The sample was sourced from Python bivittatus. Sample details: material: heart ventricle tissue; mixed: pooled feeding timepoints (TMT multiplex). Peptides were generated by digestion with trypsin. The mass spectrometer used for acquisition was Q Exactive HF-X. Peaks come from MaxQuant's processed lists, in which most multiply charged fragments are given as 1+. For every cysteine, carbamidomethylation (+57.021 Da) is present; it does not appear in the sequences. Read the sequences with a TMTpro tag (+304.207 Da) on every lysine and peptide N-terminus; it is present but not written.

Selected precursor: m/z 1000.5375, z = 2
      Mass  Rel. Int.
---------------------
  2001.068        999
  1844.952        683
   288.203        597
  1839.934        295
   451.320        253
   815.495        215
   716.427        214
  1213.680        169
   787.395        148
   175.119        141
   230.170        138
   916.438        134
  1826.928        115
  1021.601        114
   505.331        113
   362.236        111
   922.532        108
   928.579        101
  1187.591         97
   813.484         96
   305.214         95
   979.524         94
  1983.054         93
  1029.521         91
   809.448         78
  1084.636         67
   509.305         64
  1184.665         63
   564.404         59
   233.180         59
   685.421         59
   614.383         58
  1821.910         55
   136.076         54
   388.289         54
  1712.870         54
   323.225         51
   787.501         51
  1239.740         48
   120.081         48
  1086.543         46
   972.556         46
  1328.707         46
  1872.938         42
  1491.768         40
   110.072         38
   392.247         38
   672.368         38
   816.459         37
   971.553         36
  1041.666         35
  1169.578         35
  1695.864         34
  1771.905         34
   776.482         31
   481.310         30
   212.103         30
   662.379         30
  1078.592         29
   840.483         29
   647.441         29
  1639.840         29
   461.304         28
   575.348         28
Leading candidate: GFYDEIGTPLLSDIR
ID confidence: high
Mods: only the fixed ones
Chemical formula: C85[13C]7H143N19[15N]2O28
Bond coverage: 11 of 14
Protein's organism: Python bivittatus
Order taken from the database: L10-D13
Peak annotations: 175.119 y1 | 288.203 y2 | 716.427 y6 | 813.484 y7 | 971.553 y9 | 1084.636 y10 | 1213.680 y11 | 1328.707 y12 | 1491.768 y13 | 362.236 b1 | 509.305 b2 | 672.368 b3 | 787.395 b4 | 916.438 b5 | 1029.521 b6 | 1086.543 b7 | 1187.591 b8 | 1712.870 b13 | 1169.578 b8-H2O | 481.310 a2 | 120.081 immonium F | 136.076 immonium Y | 305.214 whole tag